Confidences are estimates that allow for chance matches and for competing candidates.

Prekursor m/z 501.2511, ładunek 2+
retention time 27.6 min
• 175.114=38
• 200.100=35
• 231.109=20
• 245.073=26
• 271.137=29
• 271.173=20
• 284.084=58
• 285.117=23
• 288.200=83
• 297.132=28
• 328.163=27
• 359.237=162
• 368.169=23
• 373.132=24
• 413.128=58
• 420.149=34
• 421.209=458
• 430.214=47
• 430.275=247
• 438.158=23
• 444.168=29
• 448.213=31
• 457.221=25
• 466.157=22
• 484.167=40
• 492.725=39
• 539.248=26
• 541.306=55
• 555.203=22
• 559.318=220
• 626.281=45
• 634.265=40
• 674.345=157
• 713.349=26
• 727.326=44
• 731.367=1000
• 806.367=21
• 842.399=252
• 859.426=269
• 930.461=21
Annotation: y2 +LR (288.200); y3 +A (359.237); y4 +A (430.275); y5 +E (559.318); y6 +D (674.345); y7 +G (731.367); y8 +Q (859.426); y8^2+ (430.214); y9 +A (930.461); b3 +AAQ (271.137); b4 +G (328.163); y2-NH3 (271.173); y5-H2O (541.306); y7-H2O (713.349); y8-NH3 (842.399); y8-H2O^2+ (421.209); y9-NH3^2+ (457.221); b6-NH3 (555.203); internal GDEA (373.132)
Proposed peptide: AAQGDEAALR (very strong, 99%)
PTMs: none | Elemental formula: C40H68N14O16 | Calculated monoisotopic mass: 1000.4938 Da | Mass error: -6.1 ppm | Bond coverage: 8 of 9 | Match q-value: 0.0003 | Protein match: Internal virion protein (gp37, A9J7C5) | Neutral mass: 1000.488 Da

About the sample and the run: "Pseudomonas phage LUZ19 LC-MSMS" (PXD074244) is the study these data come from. Sampled organism(s): Pseudomonas phage LUZ19. Proteomic characterisation of purified virions of the lytic Pseudomonas aeruginosa phage LUZ19, done alongside cryo-electron microscopy of the virion structure and cryo-electron tomography of its attachment to host cells. A single sample was analysed to identify the virion proteins. Digested with trypsin. Spectrometer: impact II.